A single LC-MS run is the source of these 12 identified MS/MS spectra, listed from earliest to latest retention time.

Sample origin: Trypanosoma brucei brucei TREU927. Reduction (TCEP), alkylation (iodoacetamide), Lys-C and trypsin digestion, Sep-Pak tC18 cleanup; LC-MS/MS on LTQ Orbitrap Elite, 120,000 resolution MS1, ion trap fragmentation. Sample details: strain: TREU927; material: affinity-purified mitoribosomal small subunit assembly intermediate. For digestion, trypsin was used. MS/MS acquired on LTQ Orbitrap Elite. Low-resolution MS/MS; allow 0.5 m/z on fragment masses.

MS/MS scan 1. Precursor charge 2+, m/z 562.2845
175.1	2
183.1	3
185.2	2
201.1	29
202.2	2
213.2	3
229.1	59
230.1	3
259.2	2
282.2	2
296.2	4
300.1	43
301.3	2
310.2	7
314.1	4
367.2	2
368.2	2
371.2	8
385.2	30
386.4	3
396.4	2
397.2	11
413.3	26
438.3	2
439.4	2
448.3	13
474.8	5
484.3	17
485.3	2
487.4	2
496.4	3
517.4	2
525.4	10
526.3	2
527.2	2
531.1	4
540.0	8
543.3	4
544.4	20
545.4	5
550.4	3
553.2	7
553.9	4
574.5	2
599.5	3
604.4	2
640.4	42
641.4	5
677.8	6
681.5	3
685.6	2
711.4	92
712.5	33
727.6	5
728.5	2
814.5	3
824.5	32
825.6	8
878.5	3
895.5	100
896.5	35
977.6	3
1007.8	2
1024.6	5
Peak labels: 201.1 = a2, 229.1 = b2, 282.2 = b3-H2O, 300.1 = b3, 310.2 = y2, 385.2 = a4, 397.2 = y3, 413.3 = b4, 448.3 = y8(2+), 484.3 = b5, 485.3 = b5 iso1, 525.4 = y4, 526.3 = y4 iso1, 640.4 = y5, 641.4 = y5 iso1, 711.4 = y6, 712.5 = y6 iso1, 814.5 = b8, 824.5 = y7, 825.6 = y7 iso1, 878.5 = y8-NH3, 895.5 = y8, 896.5 = y8 iso1, 977.6 = b9, 1024.6 = y9
Candidates, best first:
1. VEALADQSYK 99%

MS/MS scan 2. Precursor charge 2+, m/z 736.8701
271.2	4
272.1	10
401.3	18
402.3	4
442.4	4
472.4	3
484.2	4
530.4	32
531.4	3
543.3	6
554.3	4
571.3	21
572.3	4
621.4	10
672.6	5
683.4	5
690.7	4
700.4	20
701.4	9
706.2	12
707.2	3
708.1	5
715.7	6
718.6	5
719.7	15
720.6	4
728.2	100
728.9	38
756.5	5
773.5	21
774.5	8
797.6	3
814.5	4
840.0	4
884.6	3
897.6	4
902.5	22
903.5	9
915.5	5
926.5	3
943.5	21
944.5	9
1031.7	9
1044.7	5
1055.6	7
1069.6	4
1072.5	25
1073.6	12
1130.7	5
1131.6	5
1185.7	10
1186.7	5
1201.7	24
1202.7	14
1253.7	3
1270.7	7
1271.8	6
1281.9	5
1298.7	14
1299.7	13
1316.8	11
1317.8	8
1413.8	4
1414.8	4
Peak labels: 271.2 = y2-NH3, 272.1 = b2, 401.3 = y3, 402.3 = y3 iso1, 442.4 = b4, 530.4 = y4, 531.4 = y4 iso1, 543.3 = a5, 554.3 = b5-NH3, 571.3 = b5, 572.3 = b5 iso1, 683.4 = b6-NH3, 700.4 = b6, 701.4 = b6 iso1, 728.2 = precursor-H2O(2+), 756.5 = y6-NH3, 773.5 = y6, 774.5 = y6 iso1, 814.5 = b7, 884.6 = y7-H2O, 902.5 = y7, 903.5 = y7 iso1, 915.5 = a8, 926.5 = b8-NH3, 943.5 = b8, 944.5 = b8 iso1, 1031.7 = y8, 1055.6 = b9-NH3, 1072.5 = b9, 1073.6 = b9 iso1, 1130.7 = y9, 1185.7 = b10, 1186.7 = b10 iso1, 1201.7 = y10, 1202.7 = y10 iso1, 1270.7 = a11, 1298.7 = b11, 1316.8 = y11, 1317.8 = y11 iso1
Candidates, best first:
1. RDAVEENEEILR 99%

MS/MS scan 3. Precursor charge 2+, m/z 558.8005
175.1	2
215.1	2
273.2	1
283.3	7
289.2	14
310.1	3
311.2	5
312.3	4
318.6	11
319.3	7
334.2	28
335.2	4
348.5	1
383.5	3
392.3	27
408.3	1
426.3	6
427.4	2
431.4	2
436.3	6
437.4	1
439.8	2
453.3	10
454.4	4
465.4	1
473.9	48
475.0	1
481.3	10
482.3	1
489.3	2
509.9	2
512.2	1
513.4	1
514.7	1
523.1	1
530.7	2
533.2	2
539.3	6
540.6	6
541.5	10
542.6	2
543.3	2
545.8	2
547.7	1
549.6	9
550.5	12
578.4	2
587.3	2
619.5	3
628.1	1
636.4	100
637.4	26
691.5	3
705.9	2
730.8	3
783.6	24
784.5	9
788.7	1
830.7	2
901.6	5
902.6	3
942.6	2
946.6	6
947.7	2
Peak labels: 318.6 = y5(2+), 334.2 = b3, 392.3 = y6(2+), 426.3 = y3, 427.4 = y3 iso1, 453.3 = a4, 473.9 = y7(2+), 481.3 = b4, 482.3 = b4 iso1, 539.3 = y4, 549.6 = precursor-H2O(2+), 619.5 = y5-NH3, 636.4 = y5, 637.4 = y5 iso1, 691.5 = b6, 783.6 = y6, 784.5 = y6 iso1, 946.6 = y7, 947.7 = y7 iso1
Candidates, best first:
1. GLYFPINHR 99%

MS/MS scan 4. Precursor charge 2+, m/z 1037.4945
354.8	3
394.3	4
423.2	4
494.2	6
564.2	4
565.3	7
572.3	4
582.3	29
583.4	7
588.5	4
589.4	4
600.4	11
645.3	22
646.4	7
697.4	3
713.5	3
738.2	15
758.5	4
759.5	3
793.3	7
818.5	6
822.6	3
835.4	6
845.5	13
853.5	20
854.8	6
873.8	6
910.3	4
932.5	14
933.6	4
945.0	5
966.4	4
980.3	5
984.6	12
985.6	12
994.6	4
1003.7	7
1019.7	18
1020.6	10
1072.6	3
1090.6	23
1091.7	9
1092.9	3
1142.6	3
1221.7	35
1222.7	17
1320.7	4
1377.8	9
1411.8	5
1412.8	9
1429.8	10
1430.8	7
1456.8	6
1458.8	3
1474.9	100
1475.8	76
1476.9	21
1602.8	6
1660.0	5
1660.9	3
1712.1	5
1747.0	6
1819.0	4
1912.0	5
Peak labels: 582.3 = b8-H2O, 588.5 = y6, 600.4 = b8, 645.3 = y7, 646.4 = y7 iso1, 697.4 = b9, 738.2 = y16(2+), 758.5 = y8, 835.4 = b11-H2O, 845.5 = y9, 853.5 = b11, 932.5 = y10, 933.6 = y10 iso1, 945.0 = y21(2+), 966.4 = b12-H2O, 984.6 = b12, 1003.7 = y11, 1072.6 = y12-H2O, 1090.6 = y12, 1091.7 = y12 iso1, 1142.6 = b14, 1221.7 = y13, 1222.7 = y13 iso1, 1320.7 = y14, 1377.8 = y15, 1411.8 = b17-H2O, 1412.8 = b17-NH3, 1429.8 = b17, 1430.8 = b17 iso1, 1456.8 = y16-H2O, 1458.8 = a18, 1474.9 = y16, 1475.8 = y16 iso1, 1602.8 = y17, 1660.0 = y18, 1660.9 = y18 iso1, 1747.0 = y19
Candidates, best first:
1. GGAAASGQPGVMSASSLGGPASEK 99%

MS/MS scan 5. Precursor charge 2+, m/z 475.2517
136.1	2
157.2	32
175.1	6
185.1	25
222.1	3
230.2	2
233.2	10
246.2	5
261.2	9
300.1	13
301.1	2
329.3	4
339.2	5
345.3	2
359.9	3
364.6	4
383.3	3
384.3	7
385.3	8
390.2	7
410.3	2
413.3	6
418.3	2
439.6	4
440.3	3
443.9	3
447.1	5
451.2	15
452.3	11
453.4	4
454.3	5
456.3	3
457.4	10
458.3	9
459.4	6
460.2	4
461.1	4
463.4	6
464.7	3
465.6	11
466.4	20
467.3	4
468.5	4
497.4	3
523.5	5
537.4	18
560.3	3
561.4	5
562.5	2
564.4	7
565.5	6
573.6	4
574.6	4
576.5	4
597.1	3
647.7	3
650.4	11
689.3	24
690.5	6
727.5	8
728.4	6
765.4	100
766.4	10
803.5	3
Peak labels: 157.2 = a2, 185.1 = b2, 300.1 = b3, 385.3 = a4, 390.2 = y3, 413.3 = b4, 466.4 = precursor-H2O(2+), 537.4 = y4, 560.3 = b5, 650.4 = y5, 765.4 = y6, 766.4 = y6 iso1, 803.5 = b7
Candidates, best first:
1. AIDLFNEK 98%

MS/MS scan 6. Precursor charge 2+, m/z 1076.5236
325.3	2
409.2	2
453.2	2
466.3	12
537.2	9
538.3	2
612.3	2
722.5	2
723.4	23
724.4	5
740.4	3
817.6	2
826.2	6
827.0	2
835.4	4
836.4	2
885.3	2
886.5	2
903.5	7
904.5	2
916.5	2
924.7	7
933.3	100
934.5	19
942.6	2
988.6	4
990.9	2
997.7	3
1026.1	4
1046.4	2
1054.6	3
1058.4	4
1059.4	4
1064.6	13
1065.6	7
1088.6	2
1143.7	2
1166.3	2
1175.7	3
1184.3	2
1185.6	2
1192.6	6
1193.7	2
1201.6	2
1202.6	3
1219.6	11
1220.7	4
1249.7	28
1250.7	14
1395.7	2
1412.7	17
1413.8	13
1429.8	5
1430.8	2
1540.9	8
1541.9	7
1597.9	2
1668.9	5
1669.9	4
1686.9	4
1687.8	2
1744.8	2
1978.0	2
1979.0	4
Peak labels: 409.2 = y3, 466.3 = y4 or b5-H2O, 537.2 = y5, 538.3 = y5 iso1, 612.3 = b6, 723.4 = y6 or b7-NH3, 740.4 = b7, 885.3 = b8-H2O, 886.5 = b8-NH3, 903.5 = b8, 904.5 = b8 iso1, 916.5 = y8-NH3, 933.3 = y16(2+), 942.6 = b9-H2O, 988.6 = y17-H2O(2+), 997.7 = y17(2+), 1026.1 = y18(2+), 1064.6 = y9, 1065.6 = y9 iso1, 1088.6 = b10, 1175.7 = y10-NH3, 1192.6 = y10, 1193.7 = y10 iso1, 1201.6 = b11-H2O, 1202.6 = b11-NH3, 1219.6 = b11, 1220.7 = b11 iso1, 1249.7 = y11, 1250.7 = y11 iso1, 1395.7 = y12-NH3, 1412.7 = y12, 1413.8 = y12 iso1, 1429.8 = b13, 1430.8 = b13 iso1, 1540.9 = y13, 1541.9 = y13 iso1, 1597.9 = b14-H2O, 1686.9 = b15, 1687.8 = b15 iso1, 1978.0 = b18
Candidates, best first:
1. TGEPVQQYGQMPIWAGPHR 99%

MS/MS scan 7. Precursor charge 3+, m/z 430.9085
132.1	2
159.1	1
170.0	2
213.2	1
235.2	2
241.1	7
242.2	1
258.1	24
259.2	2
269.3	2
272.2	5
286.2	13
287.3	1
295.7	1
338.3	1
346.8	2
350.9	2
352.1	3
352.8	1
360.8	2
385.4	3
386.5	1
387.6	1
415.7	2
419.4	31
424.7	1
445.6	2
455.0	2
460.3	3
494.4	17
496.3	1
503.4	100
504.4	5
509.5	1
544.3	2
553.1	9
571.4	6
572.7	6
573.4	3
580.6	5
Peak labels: 258.1 = a2, 272.2 = y2, 286.2 = b2, 360.8 = b6(2+), 385.4 = y3, 386.5 = y3 iso1, 455.0 = y7(2+), 494.4 = y8-H2O(2+), 503.4 = y8(2+), 553.1 = y9(2+), 571.4 = y4
Candidates, best first:
1. WVPHSLWLPR 99%

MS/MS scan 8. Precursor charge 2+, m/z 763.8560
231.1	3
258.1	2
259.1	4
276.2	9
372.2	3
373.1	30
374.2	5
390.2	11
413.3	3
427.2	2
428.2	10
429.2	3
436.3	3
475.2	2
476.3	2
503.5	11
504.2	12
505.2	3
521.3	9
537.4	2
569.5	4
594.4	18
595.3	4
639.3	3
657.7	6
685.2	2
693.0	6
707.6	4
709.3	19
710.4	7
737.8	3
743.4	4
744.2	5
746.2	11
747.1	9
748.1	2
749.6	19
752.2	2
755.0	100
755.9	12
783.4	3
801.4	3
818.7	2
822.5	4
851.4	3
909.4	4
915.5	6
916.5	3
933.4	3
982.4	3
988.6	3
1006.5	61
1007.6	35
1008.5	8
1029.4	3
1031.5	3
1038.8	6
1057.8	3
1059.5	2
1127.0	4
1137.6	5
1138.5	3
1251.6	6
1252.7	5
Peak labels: 258.1 = b2-H2O, 259.1 = b2-NH3, 276.2 = b2, 372.2 = b3-H2O, 373.1 = b3-NH3, 374.2 = b3-NH3 iso1, 390.2 = b3, 436.3 = y3, 504.2 = b4-NH3, 505.2 = b4-NH3 iso1, 521.3 = b4, 537.4 = y4, 569.5 = y10(2+), 594.4 = y5, 595.3 = y5 iso1, 709.3 = y6, 710.4 = y6 iso1, 755.0 = precursor-H2O(2+), 801.4 = b7-NH3, 822.5 = y7, 909.4 = y8, 915.5 = b8-H2O, 933.4 = b8, 988.6 = y9-H2O, 1006.5 = y9, 1007.6 = y9 iso1, 1137.6 = y10, 1138.5 = y10 iso1, 1251.6 = y11, 1252.7 = y11 iso1
Candidates, best first:
1. QFNMPSIDGTNFR 99%

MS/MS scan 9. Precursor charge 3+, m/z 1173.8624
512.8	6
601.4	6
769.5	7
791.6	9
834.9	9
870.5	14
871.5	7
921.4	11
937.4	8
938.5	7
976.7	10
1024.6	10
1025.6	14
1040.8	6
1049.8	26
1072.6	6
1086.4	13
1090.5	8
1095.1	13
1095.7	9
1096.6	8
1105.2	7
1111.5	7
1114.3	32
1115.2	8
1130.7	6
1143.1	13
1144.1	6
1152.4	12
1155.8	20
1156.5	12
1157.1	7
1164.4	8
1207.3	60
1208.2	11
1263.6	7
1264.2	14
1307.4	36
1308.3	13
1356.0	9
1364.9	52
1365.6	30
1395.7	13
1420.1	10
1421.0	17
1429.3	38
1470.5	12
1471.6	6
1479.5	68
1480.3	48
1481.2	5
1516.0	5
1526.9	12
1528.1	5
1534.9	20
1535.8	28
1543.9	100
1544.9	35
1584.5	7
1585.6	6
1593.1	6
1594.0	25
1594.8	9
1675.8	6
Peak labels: 512.8 = y10(2+), 769.5 = y7, 791.6 = y15(2+), 834.9 = y16(2+), 870.5 = y17(2+), 921.4 = y18(2+), 937.4 = y9, 1024.6 = y10, 1049.8 = y20(2+), 1090.5 = b10-NH3, 1105.2 = y21-H2O(2+), 1114.3 = y21(2+), 1155.8 = b21(2+), 1207.3 = y22(2+), 1263.6 = y23(2+), 1307.4 = y24(2+), 1364.9 = y25(2+), 1479.5 = y27(2+), 1534.9 = y28-H2O(2+), 1543.9 = y28(2+), 1593.1 = y29(2+)
Candidates, best first:
1. GNYVETQDSIWEEQTASGQEGWSPATHADGLR 99%

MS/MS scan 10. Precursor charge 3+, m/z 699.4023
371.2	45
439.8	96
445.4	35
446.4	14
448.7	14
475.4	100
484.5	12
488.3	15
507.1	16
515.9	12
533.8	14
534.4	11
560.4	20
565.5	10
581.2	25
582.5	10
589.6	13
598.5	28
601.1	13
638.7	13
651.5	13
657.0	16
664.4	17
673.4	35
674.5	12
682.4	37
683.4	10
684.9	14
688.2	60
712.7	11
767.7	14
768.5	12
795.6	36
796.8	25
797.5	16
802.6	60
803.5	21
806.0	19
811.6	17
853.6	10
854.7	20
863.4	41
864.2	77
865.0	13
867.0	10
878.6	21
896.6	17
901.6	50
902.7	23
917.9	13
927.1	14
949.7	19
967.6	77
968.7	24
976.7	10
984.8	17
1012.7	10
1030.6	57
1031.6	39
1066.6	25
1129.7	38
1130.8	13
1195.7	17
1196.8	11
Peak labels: 371.2 = b3, 445.4 = y4, 446.4 = y4 iso1, 484.5 = b9(2+), 515.9 = y9(2+), 533.8 = b10(2+), 560.4 = y5, 565.5 = y10(2+), 581.2 = b5, 598.5 = b11(2+), 601.1 = y11(2+), 651.5 = y12(2+), 664.4 = b6-H2O, 673.4 = y6, 674.5 = y6 iso1, 682.4 = b6, 683.4 = b6 iso1, 712.7 = b13(2+), 795.6 = b7, 802.6 = y7, 803.5 = y7 iso1, 863.4 = y16(2+), 878.6 = b8-H2O, 896.6 = b8, 901.6 = y8, 902.7 = y8 iso1, 967.6 = b9, 968.7 = b9 iso1, 1030.6 = y9, 1031.6 = y9 iso1, 1066.6 = b10, 1129.7 = y10, 1130.8 = y10 iso1, 1195.7 = b11, 1196.8 = b11 iso1
Candidates, best first:
1. RVDPLTLTAVEVEIDGIKK 99%

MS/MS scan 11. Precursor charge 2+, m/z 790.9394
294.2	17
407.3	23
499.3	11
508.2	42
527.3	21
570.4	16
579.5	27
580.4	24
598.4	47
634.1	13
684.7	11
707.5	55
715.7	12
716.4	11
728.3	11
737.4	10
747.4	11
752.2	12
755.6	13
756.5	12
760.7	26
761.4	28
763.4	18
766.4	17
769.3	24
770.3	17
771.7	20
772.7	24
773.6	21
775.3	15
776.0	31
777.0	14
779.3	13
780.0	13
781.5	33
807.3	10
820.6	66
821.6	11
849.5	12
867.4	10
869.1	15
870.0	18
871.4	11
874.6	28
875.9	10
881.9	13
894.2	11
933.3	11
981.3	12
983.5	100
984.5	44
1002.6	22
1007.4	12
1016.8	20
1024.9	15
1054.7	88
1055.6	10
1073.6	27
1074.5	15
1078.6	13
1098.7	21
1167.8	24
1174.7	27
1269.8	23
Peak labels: 294.2 = y2, 407.3 = y3, 499.3 = a6, 508.2 = y4, 527.3 = b6, 570.4 = a7, 579.5 = y5, 598.4 = b7, 707.5 = y6, 761.4 = b8, 781.5 = precursor-H2O(2+), 820.6 = y7, 821.6 = y7 iso1, 874.6 = b9, 983.5 = y8, 984.5 = y8 iso1, 1002.6 = b10, 1054.7 = y9, 1073.6 = b11, 1074.5 = b11 iso1, 1167.8 = y10, 1174.7 = b12, 1269.8 = b13-H2O
Candidates, best first:
1. GVAGELAYLQATIFK 99%

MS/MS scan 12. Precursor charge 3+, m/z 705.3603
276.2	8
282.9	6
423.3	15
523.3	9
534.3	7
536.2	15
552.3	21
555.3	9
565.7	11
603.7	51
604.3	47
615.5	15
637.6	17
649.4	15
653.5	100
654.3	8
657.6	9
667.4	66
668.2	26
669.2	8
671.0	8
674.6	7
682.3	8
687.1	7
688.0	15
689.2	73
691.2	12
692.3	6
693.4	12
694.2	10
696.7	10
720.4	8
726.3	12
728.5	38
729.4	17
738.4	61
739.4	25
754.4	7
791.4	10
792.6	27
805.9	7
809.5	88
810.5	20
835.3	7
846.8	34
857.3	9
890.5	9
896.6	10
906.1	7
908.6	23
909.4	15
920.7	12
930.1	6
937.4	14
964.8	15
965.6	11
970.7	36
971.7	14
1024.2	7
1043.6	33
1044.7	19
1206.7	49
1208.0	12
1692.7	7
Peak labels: 276.2 = y2, 423.3 = y3, 534.3 = y4-H2O, 536.2 = y9(2+), 552.3 = y4, 603.7 = b11(2+), 615.5 = b6, 649.4 = y5-H2O, 653.5 = b12(2+), 667.4 = y5, 668.2 = y5 iso1, 689.2 = b13(2+), 720.4 = y6-H2O, 728.5 = b7, 729.4 = b7 iso1, 738.4 = y6, 739.4 = y6 iso1, 791.4 = y7-H2O, 809.5 = y7, 810.5 = y7 iso1, 846.8 = b16(2+), 890.5 = y8-H2O, 896.6 = b9, 908.6 = y8, 909.4 = y8 iso1, 964.8 = y17-H2O(2+), 970.7 = b18(2+), 1043.6 = b10, 1044.7 = b10 iso1, 1206.7 = b11
Candidates, best first:
1. APFDALLPAFYVAADEFTR 99%